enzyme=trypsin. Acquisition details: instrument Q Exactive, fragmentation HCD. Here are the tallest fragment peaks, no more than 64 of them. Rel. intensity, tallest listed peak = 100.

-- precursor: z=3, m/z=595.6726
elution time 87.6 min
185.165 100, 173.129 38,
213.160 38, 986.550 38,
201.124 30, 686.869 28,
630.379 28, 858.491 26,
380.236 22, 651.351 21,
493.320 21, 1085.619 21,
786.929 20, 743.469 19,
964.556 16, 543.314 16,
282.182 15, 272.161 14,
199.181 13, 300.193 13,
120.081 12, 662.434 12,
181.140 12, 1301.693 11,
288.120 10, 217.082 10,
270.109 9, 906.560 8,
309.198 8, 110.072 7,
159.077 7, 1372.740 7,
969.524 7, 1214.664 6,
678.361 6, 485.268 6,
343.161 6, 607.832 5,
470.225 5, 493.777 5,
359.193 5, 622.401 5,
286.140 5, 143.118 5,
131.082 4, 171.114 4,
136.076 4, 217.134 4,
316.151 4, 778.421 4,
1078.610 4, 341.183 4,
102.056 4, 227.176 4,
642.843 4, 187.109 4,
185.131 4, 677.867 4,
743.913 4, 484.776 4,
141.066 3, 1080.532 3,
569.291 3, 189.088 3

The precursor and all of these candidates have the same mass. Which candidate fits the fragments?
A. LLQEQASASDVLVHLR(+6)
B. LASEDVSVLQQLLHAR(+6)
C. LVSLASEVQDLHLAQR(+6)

Option C, LVSLASEVQDLHLAQR(+6). A count of matched b and y ions gives 2 for A, 4 for B and 20 for C.

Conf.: 0.99
What each peak is: 185.165 = a2; 173.129 = SL-CO internal; 213.160 = b2; 986.550 = y8; 201.124 = SL internal; 686.869 = y12++; 630.379 = y5; 858.491 = y7; 380.236 = y3; 651.351 = y11++; 493.320 = y4; 1085.619 = y9; 786.929 = y14++; 743.469 = y6; 543.314 = y9++; 282.182 = b3-H2O; 272.161 = SLA internal; 300.193 = b3; 181.140 = y1; 1301.693 = y11; 288.120 = ASE internal; 217.082 = SE internal; 270.109 = ASE-H2O internal; 309.198 = y2; 110.072 = immonium H; 159.077 = AS internal; 1372.740 = y12; 969.524 = y8-NH3; 1214.664 = y10; 678.361 = y12-NH3++; 485.268 = y8-NH3++; 343.161 = VQD internal; 607.832 = y10++; 493.777 = y8++; 359.193 = SLAS internal; 131.082 = AS-CO internal; 316.151 = SEV internal; 778.421 = y14-NH3++; 102.056 = immonium E; 642.843 = y11-NH3++; 187.109 = VS internal; 677.867 = y12-H2O++; 484.776 = y8-H2O++; 141.066 = AS-H2O internal; 189.088 = SE-CO internal